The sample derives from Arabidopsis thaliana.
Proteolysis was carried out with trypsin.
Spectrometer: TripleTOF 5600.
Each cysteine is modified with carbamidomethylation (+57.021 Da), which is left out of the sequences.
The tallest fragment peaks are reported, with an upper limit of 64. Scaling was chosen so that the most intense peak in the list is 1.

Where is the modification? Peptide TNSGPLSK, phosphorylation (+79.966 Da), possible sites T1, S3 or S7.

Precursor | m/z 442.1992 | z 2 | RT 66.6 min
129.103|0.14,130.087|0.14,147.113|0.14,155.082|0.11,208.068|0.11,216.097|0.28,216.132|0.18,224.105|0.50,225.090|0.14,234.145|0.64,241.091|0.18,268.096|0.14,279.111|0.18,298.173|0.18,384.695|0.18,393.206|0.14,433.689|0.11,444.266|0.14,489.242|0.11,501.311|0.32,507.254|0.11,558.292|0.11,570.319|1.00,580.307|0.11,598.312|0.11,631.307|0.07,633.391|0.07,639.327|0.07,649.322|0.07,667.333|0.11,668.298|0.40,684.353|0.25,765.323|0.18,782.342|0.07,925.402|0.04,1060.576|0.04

It is S3, and not T1, that fits b2 at 216.097, y6 at 668.298 and y7 at 782.342. Looking at y2 at 234.145 and y5 at 501.311, the match is with S3, not with S7. So it is S3: TNS[Phospho]GPLSK.

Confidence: almost certain, 98%
Peaks accounted for: 129.103 = y1-18, 130.087 = y1-17, 147.113 = y1, 155.082 = GP internal, 216.097 = b2, 216.132 = y2-18, 234.145 = y2, 298.173 = PLS internal, 393.206 = p-98^2, 433.689 = p-17^2, 501.311 = y5, 570.319 = y6-98, 668.298 = y6, 765.323 = y7-17, 782.342 = y7